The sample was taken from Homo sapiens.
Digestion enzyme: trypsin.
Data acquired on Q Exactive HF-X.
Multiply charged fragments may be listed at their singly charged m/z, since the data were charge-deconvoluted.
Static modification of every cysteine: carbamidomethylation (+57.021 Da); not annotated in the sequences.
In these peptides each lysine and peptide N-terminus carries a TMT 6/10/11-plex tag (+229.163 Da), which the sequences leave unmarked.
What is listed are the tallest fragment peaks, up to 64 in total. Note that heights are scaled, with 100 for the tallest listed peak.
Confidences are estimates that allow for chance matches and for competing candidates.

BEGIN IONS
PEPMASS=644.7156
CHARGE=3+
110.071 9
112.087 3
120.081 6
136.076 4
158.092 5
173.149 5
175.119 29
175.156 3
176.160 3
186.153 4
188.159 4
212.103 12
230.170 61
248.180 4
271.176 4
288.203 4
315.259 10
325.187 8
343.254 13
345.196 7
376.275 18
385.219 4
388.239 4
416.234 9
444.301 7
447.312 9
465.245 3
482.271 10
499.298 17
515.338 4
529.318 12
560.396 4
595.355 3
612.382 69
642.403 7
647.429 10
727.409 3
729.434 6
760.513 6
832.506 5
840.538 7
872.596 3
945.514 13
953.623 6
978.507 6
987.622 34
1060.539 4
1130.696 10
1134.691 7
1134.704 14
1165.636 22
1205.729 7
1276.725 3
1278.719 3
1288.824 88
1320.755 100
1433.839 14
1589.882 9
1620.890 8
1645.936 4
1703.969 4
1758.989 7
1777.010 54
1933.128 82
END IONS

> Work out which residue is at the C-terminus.
Arginine [R].

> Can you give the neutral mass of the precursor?
1931.125 Da; that is (m/z − 1.00728) times 3.

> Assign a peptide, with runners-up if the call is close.
1. LTAKDFADIPNLR, high

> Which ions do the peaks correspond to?
R-NH3 immonium 112.087, F immonium 120.081, y1-NH3 158.092, y1 175.119, internal PN 212.103, tag ion 230.170, y2-NH3 271.176, y2 288.203, a1 315.259, internal IPN 325.187, b1 343.254, y3-NH3 385.219, b2 444.301, y4-NH3 482.271, y4 499.298, b3 515.338, y5-NH3 595.355, y5 612.382, y6 727.409, b4 872.596, y8 945.514, b5 987.622, y9 1060.539, b6 1134.691, b7 1205.729, b8 1320.755, b9 1433.839, y12 1589.882

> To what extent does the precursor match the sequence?
By calculation the m/z is 644.7155, which means an error of +0.2 ppm.

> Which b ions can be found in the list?
b1, b2, b3, b4, b5, b6, b7, b8 and b9.

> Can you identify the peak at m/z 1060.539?
mz=1060.539; ion=y9; description=the last 9 residues (DFADIPNLR), charge 1+